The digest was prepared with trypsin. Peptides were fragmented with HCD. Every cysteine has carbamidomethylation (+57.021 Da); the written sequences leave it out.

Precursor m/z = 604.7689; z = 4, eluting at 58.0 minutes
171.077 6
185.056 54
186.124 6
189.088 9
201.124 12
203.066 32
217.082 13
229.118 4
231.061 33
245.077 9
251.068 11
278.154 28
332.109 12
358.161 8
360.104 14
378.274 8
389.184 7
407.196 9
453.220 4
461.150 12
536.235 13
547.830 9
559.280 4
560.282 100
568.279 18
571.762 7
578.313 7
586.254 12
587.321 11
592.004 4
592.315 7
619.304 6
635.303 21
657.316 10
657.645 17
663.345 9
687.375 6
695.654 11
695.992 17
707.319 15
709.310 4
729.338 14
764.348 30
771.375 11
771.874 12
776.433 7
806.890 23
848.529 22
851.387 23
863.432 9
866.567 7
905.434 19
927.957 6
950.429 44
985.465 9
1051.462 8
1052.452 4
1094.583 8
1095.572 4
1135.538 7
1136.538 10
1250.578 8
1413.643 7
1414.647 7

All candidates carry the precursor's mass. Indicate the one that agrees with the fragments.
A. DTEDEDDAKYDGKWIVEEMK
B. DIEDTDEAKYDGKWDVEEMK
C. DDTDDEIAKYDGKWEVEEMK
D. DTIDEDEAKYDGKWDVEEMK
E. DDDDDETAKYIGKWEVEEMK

C, sequence DDTDDEIAKYDGKWEVEEMK. The counts of b and y ions that match are 6 for A, 7 for B, 21 for C, 6 for D and 10 for E.

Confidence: 99%
Fragment assignments: 278.154 y2, 407.196 y3, 536.235 y4, 635.303 y5, 764.348 y6, 950.429 y7, 1135.538 y9, 568.279 y9(2+), 1250.578 y10, 1413.643 y11, 707.319 y11(2+), 771.375 y12(2+), 806.890 y13(2+), 863.432 y14(2+), 927.957 y15(2+), 985.465 y16(2+), 657.316 y16(3+), 695.654 y17(3+), 729.338 y18(3+), 231.061 b2, 332.109 b3, 389.184 y3-H2O, 559.280 y9-H2O(2+), 203.066 a2, 186.124 internal GK, 189.088 internal DT-CO, 201.124 internal EV-CO, 217.082 internal DT, 229.118 internal EV, 245.077 internal DE, 358.161 internal DEI, 360.104 internal DDE, 461.150 internal TDDE, 657.645 y16(3+) 13C, 695.992 y17(3+) 13C, 771.874 y12(2+) 13C, 1136.538 y9 13C, 1414.647 y11 13C